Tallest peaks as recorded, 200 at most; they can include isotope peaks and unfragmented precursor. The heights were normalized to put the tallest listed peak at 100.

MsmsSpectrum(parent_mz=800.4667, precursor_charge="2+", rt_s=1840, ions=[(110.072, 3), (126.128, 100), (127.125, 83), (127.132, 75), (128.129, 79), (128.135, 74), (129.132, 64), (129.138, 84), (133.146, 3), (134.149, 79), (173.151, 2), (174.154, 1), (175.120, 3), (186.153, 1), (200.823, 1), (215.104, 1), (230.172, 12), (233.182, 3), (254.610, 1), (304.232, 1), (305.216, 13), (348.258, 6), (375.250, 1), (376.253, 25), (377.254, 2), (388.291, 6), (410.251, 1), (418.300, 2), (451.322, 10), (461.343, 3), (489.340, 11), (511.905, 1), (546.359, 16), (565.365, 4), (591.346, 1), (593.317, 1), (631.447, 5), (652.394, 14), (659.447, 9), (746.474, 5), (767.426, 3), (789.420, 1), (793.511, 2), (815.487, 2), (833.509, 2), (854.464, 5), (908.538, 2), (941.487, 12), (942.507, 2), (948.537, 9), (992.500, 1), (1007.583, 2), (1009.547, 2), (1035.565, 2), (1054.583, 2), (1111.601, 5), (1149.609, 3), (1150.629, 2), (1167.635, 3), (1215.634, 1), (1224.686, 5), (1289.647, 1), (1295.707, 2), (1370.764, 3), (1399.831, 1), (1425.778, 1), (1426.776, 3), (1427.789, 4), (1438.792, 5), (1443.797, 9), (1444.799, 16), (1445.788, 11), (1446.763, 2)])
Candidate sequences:
1. [TMTpro]-ALGISSDSNK[TMTpro] (0.99)
Theoretical neutral mass: 1598.9125 Da
Matched intensity: 87%
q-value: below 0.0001
Fragment matches: tag reporter at 126.13; tag reporter at 127.13; tag reporter at 127.13; tag reporter at 128.13; tag reporter at 128.14; tag reporter at 129.13; tag reporter at 129.14; tag reporter at 133.15; tag reporter at 134.15; intact tag at 305.22; a1 at 348.26; b1 at 376.25; b1 isotope at 377.25; y1 at 451.32; a2 at 461.34; b2 at 489.34; b3 at 546.36; y2 at 565.37; a4 at 631.45; y3 at 652.39; b4 at 659.45; b5 at 746.47; y4 at 767.43; b6-H2O at 815.49; b6 at 833.51; y5 at 854.46; y6 at 941.49; b7 at 948.54; b8 at 1035.57; y7 at 1054.58; y8 at 1111.60; b9 at 1149.61; y9 at 1224.69

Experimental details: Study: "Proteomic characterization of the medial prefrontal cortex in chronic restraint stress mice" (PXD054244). The biological material was derived from Mus musculus. Experimental condition: material: medial prefrontal cortex. The enzyme used for digestion was trypsin. Data were collected on Orbitrap Fusion Lumos.